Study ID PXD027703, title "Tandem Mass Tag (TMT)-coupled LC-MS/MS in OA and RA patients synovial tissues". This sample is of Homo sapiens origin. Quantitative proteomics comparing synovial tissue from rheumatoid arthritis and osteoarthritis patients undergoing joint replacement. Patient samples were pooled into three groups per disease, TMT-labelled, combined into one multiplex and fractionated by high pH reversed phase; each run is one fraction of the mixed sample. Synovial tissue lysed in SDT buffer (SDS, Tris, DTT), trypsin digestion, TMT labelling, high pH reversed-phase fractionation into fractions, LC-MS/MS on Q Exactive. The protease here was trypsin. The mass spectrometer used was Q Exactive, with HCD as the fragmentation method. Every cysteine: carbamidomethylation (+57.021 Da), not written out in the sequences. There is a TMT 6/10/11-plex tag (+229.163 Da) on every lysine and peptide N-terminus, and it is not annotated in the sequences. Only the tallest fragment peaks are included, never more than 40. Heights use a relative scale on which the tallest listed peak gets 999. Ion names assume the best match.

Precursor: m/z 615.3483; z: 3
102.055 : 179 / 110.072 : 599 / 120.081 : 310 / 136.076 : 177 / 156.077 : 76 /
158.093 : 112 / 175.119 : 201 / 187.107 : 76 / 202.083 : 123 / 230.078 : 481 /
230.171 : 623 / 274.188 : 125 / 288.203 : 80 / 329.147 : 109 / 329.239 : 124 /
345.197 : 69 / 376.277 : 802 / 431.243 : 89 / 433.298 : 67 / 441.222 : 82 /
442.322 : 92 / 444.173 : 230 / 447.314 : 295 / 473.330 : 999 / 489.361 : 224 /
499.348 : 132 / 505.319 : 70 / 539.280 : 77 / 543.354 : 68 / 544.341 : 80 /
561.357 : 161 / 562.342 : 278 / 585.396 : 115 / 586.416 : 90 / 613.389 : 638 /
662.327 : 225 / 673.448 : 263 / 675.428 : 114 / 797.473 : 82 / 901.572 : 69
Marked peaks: 376.28 -> y(1), 447.31 -> y(2), 562.34 -> y(3), 675.43 -> y(4), 329.24 -> b(1), 442.32 -> b(2), 499.35 -> b(3), 613.39 -> b(4), 797.47 -> b(6), 585.40 -> a(4), 102.06 -> imm E, 230.17 -> intact tag
Peptide matches:
- VLGNPSNEELN[Deamidated]AK, 45%
- VLGNPSNEELNAK picked at isotope +1, 40%
- VLGNPSN[Deamidated]EELNAK, 10%
Protein: Myosin light chain 1/3, skeletal muscle isoform (MYL1, P05976)
Location: 94-106